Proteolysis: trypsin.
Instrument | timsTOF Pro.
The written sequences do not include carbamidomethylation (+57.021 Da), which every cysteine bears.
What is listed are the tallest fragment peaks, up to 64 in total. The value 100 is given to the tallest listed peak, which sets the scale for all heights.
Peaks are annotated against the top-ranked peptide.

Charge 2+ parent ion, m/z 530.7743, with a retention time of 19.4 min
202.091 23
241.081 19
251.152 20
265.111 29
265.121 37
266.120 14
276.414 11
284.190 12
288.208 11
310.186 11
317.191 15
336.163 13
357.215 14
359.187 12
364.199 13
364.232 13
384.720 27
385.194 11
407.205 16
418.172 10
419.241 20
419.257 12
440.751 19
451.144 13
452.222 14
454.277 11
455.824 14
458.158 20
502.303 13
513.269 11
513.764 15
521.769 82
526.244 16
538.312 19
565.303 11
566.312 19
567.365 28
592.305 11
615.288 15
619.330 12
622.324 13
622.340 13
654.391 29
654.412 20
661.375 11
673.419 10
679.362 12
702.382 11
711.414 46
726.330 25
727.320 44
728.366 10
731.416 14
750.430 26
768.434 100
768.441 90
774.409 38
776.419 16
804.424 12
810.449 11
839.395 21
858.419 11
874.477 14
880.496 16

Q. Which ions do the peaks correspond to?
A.
* 454.277 = y4
* 567.365 = y5 +L
* 284.190 = y5 2+
* 654.391 = y6 +S
* 711.414 = y7 +G
* 768.434 = y8 +G
* 384.720 = y8 2+
* 750.430 = y8-H2O
* 726.330 = b7-H2O
* 839.395 = b8-H2O
* 265.121 = a2
* 521.769 = prec-H2O 2+
* 364.232 = LHL internal

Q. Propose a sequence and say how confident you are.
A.
#1 EYGGSLHLGK | 99%

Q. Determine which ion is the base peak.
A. m/z 768.434, ion y8, the last 8 residues (GGSLHLGK), charge 1+.

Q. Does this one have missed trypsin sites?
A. No site was missed.

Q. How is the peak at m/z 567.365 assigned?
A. Assignment for m/z 567.365: y5, i.e. the last 5 residues (LHLGK), charge 1+.